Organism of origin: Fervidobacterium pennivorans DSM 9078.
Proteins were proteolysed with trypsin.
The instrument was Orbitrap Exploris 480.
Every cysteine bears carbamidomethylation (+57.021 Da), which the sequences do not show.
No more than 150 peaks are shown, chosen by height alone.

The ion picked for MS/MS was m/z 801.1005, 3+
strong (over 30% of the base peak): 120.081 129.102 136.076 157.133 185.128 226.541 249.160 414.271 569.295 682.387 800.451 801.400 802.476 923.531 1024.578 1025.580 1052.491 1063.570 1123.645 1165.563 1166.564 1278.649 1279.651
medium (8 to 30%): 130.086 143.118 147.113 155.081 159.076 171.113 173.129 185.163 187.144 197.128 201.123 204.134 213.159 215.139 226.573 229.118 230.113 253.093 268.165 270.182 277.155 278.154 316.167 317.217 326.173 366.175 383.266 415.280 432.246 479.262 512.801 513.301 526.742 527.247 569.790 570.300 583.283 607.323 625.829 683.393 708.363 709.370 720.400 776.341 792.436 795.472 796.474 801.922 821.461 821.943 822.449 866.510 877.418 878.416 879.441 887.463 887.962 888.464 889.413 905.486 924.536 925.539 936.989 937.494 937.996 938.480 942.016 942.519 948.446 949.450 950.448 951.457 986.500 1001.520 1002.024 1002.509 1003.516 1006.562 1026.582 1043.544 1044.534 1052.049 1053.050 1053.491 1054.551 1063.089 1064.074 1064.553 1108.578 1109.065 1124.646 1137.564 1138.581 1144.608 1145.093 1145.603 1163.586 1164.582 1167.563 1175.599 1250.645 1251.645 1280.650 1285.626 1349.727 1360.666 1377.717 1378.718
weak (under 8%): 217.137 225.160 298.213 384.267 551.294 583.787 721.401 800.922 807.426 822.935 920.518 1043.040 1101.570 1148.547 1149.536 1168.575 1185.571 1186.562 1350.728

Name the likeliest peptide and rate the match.
IYNQFDRDLLVTGALLHDIGK
Certainty: 0.99

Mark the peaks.
1024.578,y10
1165.563,b9
1278.649,b10
136.076,imm. Y
923.531,y9
249.160,a2
1279.651,b10 13C
1025.580,y10 13C
1166.564,b9 13C
157.133,int AL-CO
1123.645,y11
185.128,int AL
682.387,y6
129.102,y1-H2O
120.081,imm. F
924.536,y9 13C
147.113,y1
526.742,b8(2+)
1377.717,b11
795.472,y7
317.217,y3
204.134,y2
171.113,int IG
277.155,b2
1124.646,y11 13C
432.246,y4
583.283,b9(2+)
1026.582,y10 13C2
366.175,int LHD
527.247,b8(2+) 13C
1043.544,b18(2+) 13C
1144.608,y20(2+)
1280.650,b10 13C2
1054.551,y19-NH3(2+)
253.093,int HD
1378.718,b11 13C
1250.645,a10
201.123,int VT
866.510,y8
130.086,y1-NH3
1167.563,b9 13C2
683.393,y6 13C
230.113,int TGA
1251.645,a10 13C
185.163,int LV-CO
1349.727,a11
213.159,int LV
1006.562,y10-H2O
1137.564,a9
942.519,y17(2+) 13C
159.076,int TG
143.118,int IG-CO
942.016,y17(2+)
796.474,y7 13C
479.262,int LLHD
173.129,int VT-CO
925.539,y9 13C2
229.118,int DL
298.213,int ALL
1350.728,a11 13C
1148.547,b9-NH3
1043.040,b18(2+)
583.787,b9(2+) 13C
551.294,y5-H2O
1168.575,b9 13C3

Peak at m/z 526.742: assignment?
The annotation at m/z 526.742 is b8(2+), which stands for the first 8 residues (IYNQFDRD), charge 2+.

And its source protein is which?
Domain HDIG-containing protein (Ferpe_1269, H9UCV6), residues 195 to 215.

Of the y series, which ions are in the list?
y1, y2, y3, y4, y6, y7, y8, y9, y10, y11, y17 and y20.

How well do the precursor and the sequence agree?
Calc. m/z 801.1007, error -0.2 ppm.